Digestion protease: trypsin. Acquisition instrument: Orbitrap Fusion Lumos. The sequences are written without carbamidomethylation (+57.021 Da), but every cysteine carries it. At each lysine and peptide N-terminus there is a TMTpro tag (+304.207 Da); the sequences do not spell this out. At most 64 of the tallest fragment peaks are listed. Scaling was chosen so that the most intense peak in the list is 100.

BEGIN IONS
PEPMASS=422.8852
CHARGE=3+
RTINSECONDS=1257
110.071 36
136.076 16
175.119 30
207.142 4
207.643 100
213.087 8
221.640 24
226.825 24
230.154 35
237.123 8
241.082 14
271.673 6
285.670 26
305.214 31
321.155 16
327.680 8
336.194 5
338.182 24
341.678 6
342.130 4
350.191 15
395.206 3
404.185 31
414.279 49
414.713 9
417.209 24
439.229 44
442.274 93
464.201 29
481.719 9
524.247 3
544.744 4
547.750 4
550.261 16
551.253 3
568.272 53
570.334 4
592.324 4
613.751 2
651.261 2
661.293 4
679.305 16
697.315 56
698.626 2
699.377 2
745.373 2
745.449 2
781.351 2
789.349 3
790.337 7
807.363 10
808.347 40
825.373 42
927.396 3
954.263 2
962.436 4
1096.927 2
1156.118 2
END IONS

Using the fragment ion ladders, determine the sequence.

The precursor appears at m/z 422.8852 with charge 3+; its neutral mass is 1265.634 Da.

We read the y series from the C-terminus, starting from water plus a proton (19.018):
y1 175.119: +156.101 = R
y2 338.182: +163.063 = Y
y3 439.229: +101.047 = T
y4 568.272: +129.043 = E
y5 697.315: +129.043 = E
y6 825.373: +128.058 = Q
How far from the last y ion to MH+? 441.27 = H with the terminal +304.21

b ions in order from the N-terminus, measured from a proton (1.007):
b1 442.274: +441.267 = H with the terminal +304.21
b2 570.334: +128.060 = Q
b3 699.377: +129.043 = E

The match is the peptide HQEETYR. Its calculated mass is 1265.633 Da.

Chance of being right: 99%
Peak annotations: 175.119 is y1, 338.182 is y2, 439.229 is y3, 568.272 is y4, 697.315 is y5, 825.373 is y6, 442.274 is b1, 221.640 is b1++, 570.334 is b2, 285.670 is b2++, 699.377 is b3, 350.191 is b3++, 414.713 is b4++, 321.155 is y2-NH3, 550.261 is y4-H2O, 679.305 is y5-H2O, 807.363 is y6-H2O, 808.347 is y6-NH3, 404.185 is y6-H2O++, 341.678 is b3-NH3++, 414.279 is a1, 417.209 is precursor-NH3+++, 110.071 is immonium H, 136.076 is immonium Y, 305.214 is intact tag